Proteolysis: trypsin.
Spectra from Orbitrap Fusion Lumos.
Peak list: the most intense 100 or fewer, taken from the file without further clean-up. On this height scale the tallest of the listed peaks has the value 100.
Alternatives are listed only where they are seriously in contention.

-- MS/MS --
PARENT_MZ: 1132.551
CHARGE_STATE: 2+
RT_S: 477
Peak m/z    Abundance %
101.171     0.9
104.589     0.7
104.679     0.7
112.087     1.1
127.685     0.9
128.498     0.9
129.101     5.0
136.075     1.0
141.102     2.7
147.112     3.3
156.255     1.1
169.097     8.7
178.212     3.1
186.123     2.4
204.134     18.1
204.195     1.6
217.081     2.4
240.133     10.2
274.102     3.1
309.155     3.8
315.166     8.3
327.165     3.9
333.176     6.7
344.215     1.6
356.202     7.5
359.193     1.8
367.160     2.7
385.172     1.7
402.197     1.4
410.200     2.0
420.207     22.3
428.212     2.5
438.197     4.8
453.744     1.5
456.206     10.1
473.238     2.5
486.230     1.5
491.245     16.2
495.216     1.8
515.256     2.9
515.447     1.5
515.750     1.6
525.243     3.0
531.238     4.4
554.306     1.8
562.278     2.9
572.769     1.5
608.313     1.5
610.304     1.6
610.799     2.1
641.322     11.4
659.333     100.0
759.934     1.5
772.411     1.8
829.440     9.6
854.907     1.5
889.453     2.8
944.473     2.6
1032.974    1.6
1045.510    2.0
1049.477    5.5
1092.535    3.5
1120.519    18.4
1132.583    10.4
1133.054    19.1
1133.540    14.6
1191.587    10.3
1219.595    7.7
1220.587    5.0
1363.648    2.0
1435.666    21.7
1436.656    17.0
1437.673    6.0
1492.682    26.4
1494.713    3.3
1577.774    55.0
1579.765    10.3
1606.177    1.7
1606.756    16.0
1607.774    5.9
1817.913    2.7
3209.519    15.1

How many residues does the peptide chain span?
Number of residues: 22.

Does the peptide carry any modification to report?
Affirmative: carbamidomethylation on C9.

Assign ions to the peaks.
y7+ (659.333), b14+ (1492.682), y4+ (420.207), b13+ (1435.666), b10+ (1120.519), y2+ (204.134), y5+ (491.245), y7-H2O+ (641.322), a11+ (1191.587), internal PAA (240.133), internal PAASE (456.206), y9+ (829.440), internal PA (169.097), y3-H2O+ (315.166), b11+ (1219.595), b3+ (356.202), y3+ (333.176), b9+ (1049.477), y1-H2O+ (129.101), internal PAAS (327.165), y1+ (147.112), internal TDG (274.102), y6+ (562.278), b8+ (889.453), internal PA-CO (141.102), y10+ (944.473), y5-H2O+ (473.238), internal TD (217.081), y2-H2O+ (186.123), y11+ (1045.510), y8+ (772.411), b5+ (554.306), b11++ (610.304), y13++ (608.313), y4-H2O+ (402.197), immonium R-NH3 (112.087), immonium Y (136.075)

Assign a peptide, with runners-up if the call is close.
AQRPTATYC[+57.0215]AVTDGIPAASEGK (confidence 0.99)